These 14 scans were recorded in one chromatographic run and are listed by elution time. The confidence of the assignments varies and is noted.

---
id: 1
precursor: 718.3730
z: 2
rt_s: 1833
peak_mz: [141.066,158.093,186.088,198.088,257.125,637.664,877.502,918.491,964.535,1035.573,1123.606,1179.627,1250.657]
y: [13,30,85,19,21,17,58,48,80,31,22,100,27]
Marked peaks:
mz,ion
877.502,y8
964.535,y9
1035.573,y10
1179.627,y12
1250.657,y13
186.088,b2
257.125,b3
158.093,a2
Best candidate: NAAGSASSSTSLK(+27.99)VK (25%); alternatively NAAGSASSSTSLKVK(+27.99) (10%)
Positional isomers that this scan does not fully resolve.

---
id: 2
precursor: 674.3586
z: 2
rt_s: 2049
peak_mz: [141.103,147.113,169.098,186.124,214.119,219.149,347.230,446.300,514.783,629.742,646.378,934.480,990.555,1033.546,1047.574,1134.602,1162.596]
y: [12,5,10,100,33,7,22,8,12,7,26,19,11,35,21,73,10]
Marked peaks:
mz,ion
147.113,y1
347.230,y3
446.300,y4
646.378,y6
990.555,y9
1047.574,y10
1134.602,y11
214.119,b2
186.124,a2
Best candidate: NVSGSTK(+27.99)AEVTVK (85%)

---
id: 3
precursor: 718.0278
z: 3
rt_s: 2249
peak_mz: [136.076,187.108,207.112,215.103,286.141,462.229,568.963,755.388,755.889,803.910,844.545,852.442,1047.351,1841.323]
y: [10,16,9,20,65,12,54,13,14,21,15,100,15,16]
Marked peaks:
mz,ion
755.388,y14²⁺
803.910,y15²⁺
852.442,y16²⁺
215.103,b2
286.141,b3
187.108,a2
136.076,imm(Y)
755.889,y14²⁺ isotope
Best candidate: DVAYPPGPPSNAH(+57.02)VTDTTKK (25%); alternatively DVAYPPGPPSNAHVTDTTK(+57.02)K (5%)
Positional isomers that this scan does not fully resolve.

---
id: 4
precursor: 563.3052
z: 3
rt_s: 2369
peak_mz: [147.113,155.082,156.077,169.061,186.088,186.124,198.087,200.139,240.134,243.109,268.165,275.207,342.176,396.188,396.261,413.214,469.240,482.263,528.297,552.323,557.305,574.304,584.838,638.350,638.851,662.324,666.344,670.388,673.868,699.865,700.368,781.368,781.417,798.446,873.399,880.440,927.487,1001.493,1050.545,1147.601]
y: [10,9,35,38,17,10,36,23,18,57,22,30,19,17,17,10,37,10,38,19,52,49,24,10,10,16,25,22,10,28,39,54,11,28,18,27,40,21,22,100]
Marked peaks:
mz,ion
147.113,y1
275.207,y2
666.344,y5
781.368,y6
880.440,y7
1050.545,y9
1147.601,y10
574.304,y10²⁺
673.868,y12²⁺
243.109,b2
342.176,b3
413.214,b4
396.188,b4-NH3
557.305,p-H2O³⁺
155.082,PG internal
200.139,AK internal
268.165,PGL internal
396.261,VAKP internal
482.263,PGLVD internal
Best candidate: (+57.02)-ANVAKPGLVDDFEKK (70%)

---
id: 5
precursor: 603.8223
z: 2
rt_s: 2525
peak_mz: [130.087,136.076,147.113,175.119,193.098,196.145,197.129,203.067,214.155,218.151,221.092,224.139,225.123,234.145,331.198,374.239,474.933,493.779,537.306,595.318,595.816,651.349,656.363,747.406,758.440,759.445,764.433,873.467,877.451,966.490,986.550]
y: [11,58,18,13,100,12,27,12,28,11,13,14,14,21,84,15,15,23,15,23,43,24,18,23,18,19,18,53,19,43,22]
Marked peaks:
mz,ion
147.113,y1
234.145,y2
331.198,y3
758.440,y6
873.467,y7
986.550,y8
493.779,y8²⁺
221.092,b2
747.406,b6
130.087,y1-NH3
193.098,a2
136.076,imm(Y)
Best candidate: GYLDK(+57.02)LEPSK (65%); alternatively GYLDKLE(+57.02)PSK (5%)
Positional isomers that this scan does not fully resolve.

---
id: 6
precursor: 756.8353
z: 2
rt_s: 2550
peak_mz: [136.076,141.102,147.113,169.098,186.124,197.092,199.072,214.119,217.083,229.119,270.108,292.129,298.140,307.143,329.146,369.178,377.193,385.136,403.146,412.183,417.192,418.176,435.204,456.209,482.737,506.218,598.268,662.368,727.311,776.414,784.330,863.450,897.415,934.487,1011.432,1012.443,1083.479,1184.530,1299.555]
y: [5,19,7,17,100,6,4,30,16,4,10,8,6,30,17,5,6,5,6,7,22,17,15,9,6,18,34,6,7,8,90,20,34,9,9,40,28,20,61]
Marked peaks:
mz,ion
147.113,y1
307.143,y2
435.204,y3
598.268,y4
727.311,y5
784.330,y6
897.415,y7
1012.443,y8
1083.479,y9
1184.530,y10
1299.555,y11
214.119,b2
329.146,b3
417.192,y3-H2O
418.176,y3-NH3
197.092,b2-NH3
412.183,b4-H2O
186.124,a2
199.072,DT-H2O internal
217.083,DT internal
229.119,DI internal
292.129,YQ internal
403.146,DTAD internal
136.076,imm(Y)
Best candidate: NVDTADIGEYQC(+57.02)K (99%)

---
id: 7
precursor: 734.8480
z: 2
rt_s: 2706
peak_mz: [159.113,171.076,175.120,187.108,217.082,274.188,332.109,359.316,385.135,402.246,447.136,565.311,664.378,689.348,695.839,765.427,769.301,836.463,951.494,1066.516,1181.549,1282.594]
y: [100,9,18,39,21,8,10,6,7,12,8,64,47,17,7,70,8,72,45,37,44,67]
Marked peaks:
mz,ion
175.120,y1
274.188,y2
402.246,y3
565.311,y4
664.378,y5
765.427,y6
836.463,y7
951.494,y8
1066.516,y9
1181.549,y10
1282.594,y11
187.108,b2
159.113,a2
217.082,TD internal
332.109,TDD internal
447.136,TDDD internal
Best candidate: SVTDDDATVYQVR (99%)

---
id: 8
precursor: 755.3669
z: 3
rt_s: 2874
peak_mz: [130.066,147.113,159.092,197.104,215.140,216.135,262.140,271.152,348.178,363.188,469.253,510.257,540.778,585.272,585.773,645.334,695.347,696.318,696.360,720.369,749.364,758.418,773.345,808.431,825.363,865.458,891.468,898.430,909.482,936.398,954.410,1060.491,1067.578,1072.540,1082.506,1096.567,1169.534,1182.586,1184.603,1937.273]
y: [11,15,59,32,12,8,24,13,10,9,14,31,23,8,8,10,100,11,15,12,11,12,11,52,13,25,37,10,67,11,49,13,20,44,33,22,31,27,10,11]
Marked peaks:
mz,ion
147.113,y1
262.140,y2
363.188,y3
510.257,y4
696.318,y6
825.363,y7
954.410,y8
1082.506,y9
1169.534,y10
585.272,y10²⁺
898.430,y15²⁺
271.152,b2
469.253,b4
695.347,b6
348.178,b6²⁺
808.431,b7
909.482,b8
1182.586,b10
720.369,b12²⁺
936.398,y8-H2O
891.468,b8-H2O
749.364,p-H2O³⁺
215.140,IT internal
216.135,SK internal
159.092,imm(W)
585.773,y10²⁺ isotope
Best candidate: (+57.02)-GRPTPEITWSKEEGEFTDK (75%)

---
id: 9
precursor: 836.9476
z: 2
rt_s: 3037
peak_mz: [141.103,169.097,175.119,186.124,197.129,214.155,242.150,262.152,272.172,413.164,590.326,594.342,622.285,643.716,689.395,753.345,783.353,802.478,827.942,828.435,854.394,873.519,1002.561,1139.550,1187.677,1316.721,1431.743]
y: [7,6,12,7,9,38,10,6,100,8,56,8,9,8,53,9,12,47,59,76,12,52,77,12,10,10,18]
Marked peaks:
mz,ion
175.119,y1
262.152,y2
590.326,y5
689.395,y6
802.478,y7
873.519,y8
1002.561,y9
1187.677,y10
594.342,y10²⁺
1316.721,y11
1431.743,y12
242.150,b2
783.353,b6-NH3
854.394,b7-NH3
214.155,a2
827.942,p-H2O²⁺
828.435,p-NH3²⁺
Best candidate: QLDEK(+57.02)EALVSQLSR (75%)

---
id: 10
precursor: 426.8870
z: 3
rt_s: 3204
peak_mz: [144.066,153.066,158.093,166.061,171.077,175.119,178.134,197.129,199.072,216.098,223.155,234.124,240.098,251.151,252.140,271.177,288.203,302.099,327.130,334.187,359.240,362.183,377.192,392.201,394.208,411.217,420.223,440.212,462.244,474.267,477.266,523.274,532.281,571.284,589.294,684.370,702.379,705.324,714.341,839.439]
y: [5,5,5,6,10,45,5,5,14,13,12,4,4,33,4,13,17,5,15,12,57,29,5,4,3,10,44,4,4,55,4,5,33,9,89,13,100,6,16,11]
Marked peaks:
mz,ion
175.119,y1
288.203,y2
359.240,y3
474.267,y4
589.294,y5
702.379,y6
839.439,y7
420.223,y7²⁺
199.072,b2
327.130,b3
440.212,b4
158.093,y1-NH3
271.177,y2-NH3
571.284,y5-H2O
684.370,y6-H2O
411.217,y7-H2O²⁺
532.281,y9-NH3²⁺
171.077,a2
223.155,LH-CO internal
251.151,LH internal
302.099,DDA internal
Best candidate: D(-18.01)TQLHLDDALR (80%); alternatively DT(-18.01)QLHLDDALR (10%)
Positional isomers that this scan does not fully resolve.

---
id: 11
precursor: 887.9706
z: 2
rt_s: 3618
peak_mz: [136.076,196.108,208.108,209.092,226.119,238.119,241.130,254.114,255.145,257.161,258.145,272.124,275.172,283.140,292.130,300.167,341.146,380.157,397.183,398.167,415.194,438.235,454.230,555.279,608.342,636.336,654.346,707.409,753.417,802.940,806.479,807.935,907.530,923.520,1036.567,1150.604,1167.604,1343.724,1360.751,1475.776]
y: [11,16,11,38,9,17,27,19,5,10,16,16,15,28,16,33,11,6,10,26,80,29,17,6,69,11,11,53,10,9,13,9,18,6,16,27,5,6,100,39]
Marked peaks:
mz,ion
275.172,y2
438.235,y3
608.342,y5
707.409,y6
806.479,y7
907.530,y8
1036.567,y9
1150.604,y10
1360.751,y12
1475.776,y13
300.167,b2
415.194,b3
1167.604,b10
257.161,y2-H2O
258.145,y2-NH3
1343.724,y12-NH3
283.140,b2-NH3
397.183,b3-H2O
398.167,b3-NH3
292.130,YQ internal
454.230,PLNE internal
555.279,PLNET internal
654.346,PLNETV internal
136.076,imm(Y)
Best candidate: (+57.02)-NKDPLNETVVGLYQK (65%); alternatively NK(+57.02)DPLNETVVGLYQK (5%)
Positional isomers that this scan does not fully resolve.

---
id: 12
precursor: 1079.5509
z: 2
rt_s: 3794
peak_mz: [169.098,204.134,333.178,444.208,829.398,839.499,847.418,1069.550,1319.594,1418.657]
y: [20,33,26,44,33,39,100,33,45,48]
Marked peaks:
mz,ion
204.134,y1
333.178,y2
847.418,y7
1319.594,y11
1418.657,y12
839.499,b7
1069.550,b9
444.208,y3-NH3
829.398,y7-H2O
Best candidate: IKLEQQVDDLEGSLEQEK(+57.02) (25%); alternatively IKLEQQVDDLEGSLEQE(+57.02)K (10%)
Positional isomers that this scan does not fully resolve.

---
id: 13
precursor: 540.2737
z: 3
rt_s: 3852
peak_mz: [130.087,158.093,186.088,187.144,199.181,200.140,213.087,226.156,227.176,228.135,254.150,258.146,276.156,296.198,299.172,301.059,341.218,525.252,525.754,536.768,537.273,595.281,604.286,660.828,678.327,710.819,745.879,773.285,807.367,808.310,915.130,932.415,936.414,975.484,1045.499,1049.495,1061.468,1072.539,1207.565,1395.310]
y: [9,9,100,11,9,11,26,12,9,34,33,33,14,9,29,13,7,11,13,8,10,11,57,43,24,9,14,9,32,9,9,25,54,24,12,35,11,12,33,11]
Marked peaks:
mz,ion
276.156,y2
678.327,y5
807.367,y6
936.414,y7
1049.495,y8
525.252,y8²⁺
1207.565,y10
604.286,y10²⁺
660.828,y11²⁺
745.879,y13²⁺
186.088,b2
299.172,b3
1072.539,b10
130.087,y1-NH3
258.146,y2-H2O
595.281,y10-H2O²⁺
158.093,a2
199.181,LL-CO internal
227.176,LL internal
341.218,GLLG internal
525.754,y8²⁺ isotope
Best candidate: (+57.02)-AGLLGTLEEMRDEK (85%)

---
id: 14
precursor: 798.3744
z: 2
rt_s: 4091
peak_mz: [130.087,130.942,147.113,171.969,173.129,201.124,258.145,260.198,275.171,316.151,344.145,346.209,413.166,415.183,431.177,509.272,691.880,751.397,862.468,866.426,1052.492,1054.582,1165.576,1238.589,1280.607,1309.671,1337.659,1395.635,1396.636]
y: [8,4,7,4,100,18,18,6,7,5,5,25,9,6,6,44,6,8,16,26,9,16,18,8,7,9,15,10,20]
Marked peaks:
mz,ion
147.113,y1
275.171,y2
346.209,y3
509.272,y4
751.397,y6
866.426,y7
1052.492,y8
1165.576,y9
1280.607,y10
1395.635,y11
201.124,b2
316.151,b3
431.177,b4
130.087,y1-NH3
258.145,y2-NH3
413.166,b4-H2O
173.129,a2
344.145,IDD internal
415.183,DLE(+57.02) internal
Best candidate: SIDDLE(+57.02)DELYAQK (75%)

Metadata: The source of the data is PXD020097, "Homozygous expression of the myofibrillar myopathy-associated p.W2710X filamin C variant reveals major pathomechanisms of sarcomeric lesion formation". Species: Mus musculus. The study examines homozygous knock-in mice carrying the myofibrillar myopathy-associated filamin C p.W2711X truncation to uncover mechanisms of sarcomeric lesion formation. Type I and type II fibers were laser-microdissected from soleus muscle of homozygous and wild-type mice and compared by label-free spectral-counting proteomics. Sample conditions: material: soleus muscle fiber sarcoplasm, laser-microdissected; extract: tryptic digest. Proteolysis: trypsin. Note that the instrument was Q Exactive.